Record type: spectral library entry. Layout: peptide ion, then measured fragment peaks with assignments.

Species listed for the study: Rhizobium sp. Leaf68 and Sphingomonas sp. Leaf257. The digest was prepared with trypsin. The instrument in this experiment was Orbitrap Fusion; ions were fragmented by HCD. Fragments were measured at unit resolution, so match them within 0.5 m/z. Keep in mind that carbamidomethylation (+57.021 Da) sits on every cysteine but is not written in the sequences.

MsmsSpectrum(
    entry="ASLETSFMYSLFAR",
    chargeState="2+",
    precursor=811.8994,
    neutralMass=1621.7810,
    peaks={120.1: (16, "Imm-F"), 129.1: 14, 136.1: (24, "Imm-Y"), 173.1: 25, 175.1: (21, "y1"), 201.1: 19, 213.1: 18, 215.2: 17, 243.1: 42, 244.1: 20, 246.1: (29, "y2"), 254.2: (81, "b3-H2O"), 272.2: (28, "b3"), 326.2: 13, 330.2: 15, 341.2: 13, 344.1: 17, 371.2: 12, 373.1: (14, "a4"), 393.3: (27, "y3"), 401.2: (19, "b4"), 454.2: 12, 470.2: 13, 506.3: (16, "y4"), 553.3: 16, 571.2: (12, "b6-H2O"), 591.8: 20, 593.3: (79, "y5"), 594.4: (16, "y5 iso1"), 665.1: 14, 738.6: 24, 756.4: (100, "y6"), 757.4: (22, "y6 iso1"), 887.5: (87, "y7"), 888.4: (28, "y7 iso1"), 901.6: 18, 1034.5: (53, "y8"), 1035.5: (19, "y8 iso1"), 1121.5: (42, "y9"), 1122.5: (16, "y9 iso1")}
)
P(correct): 99%

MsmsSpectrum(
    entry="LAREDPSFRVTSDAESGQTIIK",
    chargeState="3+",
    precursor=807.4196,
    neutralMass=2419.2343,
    peaks={120.2: (10, "Imm-F"), 129.2: (22, "y1-H2O"), 130.1: 10, 147.1: (21, "y1"), 260.2: (23, "y2"), 538.9: 12, 556.3: 10, 566.6: 9, 585.3: (89, "b5"), 586.3: (28, "b5 iso1"), 636.6: 9, 639.9: 9, 644.5: 10, 677.4: 17, 678.0: 12, 683.6: (16, "b19^3+"), 696.6: 9, 707.2: 9, 723.6: 16, 738.1: (42, "b13^2+"), 771.6: 10, 785.9: 16, 789.5: 24, 792.8: 9, 796.2: 11, 798.1: 18, 799.0: 15, 801.8: (41, "prec-H2O^3+"), 838.1: (27, "b15^2+"), 872.3: 11, 881.6: (12, "b16^2+"), 910.1: (26, "b17^2+"), 918.7: (100, "y17^2+"), 919.7: 12, 974.3: (17, "b18^2+"), 1002.7: 14, 1015.6: (31, "b19-H2O^2+"), 1024.8: (39, "b19^2+"), 1067.2: 11, 1081.3: (48, "b20^2+")}
)
P(correct): 99%

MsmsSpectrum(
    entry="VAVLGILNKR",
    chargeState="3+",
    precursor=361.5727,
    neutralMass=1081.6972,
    peaks={129.1: 6, 143.1: (89, "a2"), 144.1: 6, 171.0: (46, "b2"), 172.1: 3, 175.1: (28, "y1"), 185.2: 39, 186.2: 4, 213.2: 6, 225.2: 3, 226.2: 3, 228.1: 3, 239.1: 3, 243.1: 4, 265.8: (8, "y4^2+"), 270.2: (8, "b3"), 284.1: 7, 286.2: (5, "y2-NH3"), 303.2: (8, "y2"), 313.2: 3, 322.3: (10, "y5^2+"), 341.3: 5, 350.9: (35, "y6^2+"), 355.2: 3, 398.4: 3, 400.3: (7, "y3-NH3"), 407.4: (19, "y7^2+"), 417.2: (22, "y3"), 418.3: (4, "y3 iso1"), 513.3: (4, "y4-NH3"), 530.4: (41, "y4"), 531.3: (12, "y4 iso1"), 643.5: (12, "y5"), 644.5: (5, "y5 iso1"), 683.5: 7, 684.4: 3, 700.5: (100, "y6"), 701.5: (36, "y6 iso1"), 813.6: (27, "y7"), 814.6: (9, "y7 iso1")}
)
P(correct): 99%

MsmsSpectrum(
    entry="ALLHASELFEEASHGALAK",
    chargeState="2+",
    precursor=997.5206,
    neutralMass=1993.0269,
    peaks={185.1: (28, "b2"), 186.1: 26, 214.1: 19, 331.3: (27, "y3"), 407.3: (32, "a4"), 414.4: 24, 435.3: (62, "b4"), 479.1: 20, 485.5: 21, 502.3: 20, 506.3: (56, "b5"), 593.2: (31, "b6"), 651.4: 25, 666.1: 26, 683.8: 33, 709.0: 20, 712.8: 20, 718.2: 22, 722.5: (30, "b7"), 740.4: 26, 751.1: 21, 754.4: (38, "y8"), 760.7: 22, 805.2: 21, 807.4: (19, "a8"), 810.9: 21, 815.2: 31, 818.4: 26, 825.4: 20, 830.0: 24, 831.0: 20, 832.5: (28, "b16^2+"), 835.6: (27, "b8"), 849.1: (100, "y16^2+"), 879.7: 21, 889.0: (38, "b17^2+"), 895.0: 20, 905.3: 39, 924.7: (45, "b18^2+"), 988.5: (53, "prec-H2O^2+")}
)
P(correct): 99%

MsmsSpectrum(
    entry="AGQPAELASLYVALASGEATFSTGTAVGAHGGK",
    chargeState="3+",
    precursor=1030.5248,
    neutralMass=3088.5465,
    peaks={120.2: (45, "Imm-F"), 129.1: (87, "b2"), 146.1: 54, 169.1: 48, 186.1: (54, "y2-H2O"), 243.2: (34, "y3-H2O"), 257.1: (100, "b3"), 261.1: (42, "y3"), 277.1: 31, 298.2: 76, 354.1: (26, "b4"), 398.2: (39, "y4"), 408.1: (29, "b5-NH3"), 411.3: 53, 425.2: (28, "b5"), 482.2: 40, 503.4: 50, 522.2: 39, 526.3: (54, "y6"), 569.3: (35, "y19^3+"), 625.3: (30, "y7"), 651.2: 33, 664.3: 38, 667.4: (42, "b7"), 722.4: 48, 748.1: 37, 774.4: (26, "y17^2+"), 793.3: 26, 845.5: 28, 854.5: (59, "y10"), 944.8: 36, 945.8: (67, "y21^2+"), 955.5: (46, "y11"), 956.6: (27, "y11 iso1"), 995.3: (40, "y22^2+"), 1042.6: (57, "y12"), 1043.5: (25, "y12 iso1"), 1060.6: 70, 1076.6: (45, "y23^2+"), 1418.2: 31}
)
P(correct): 99%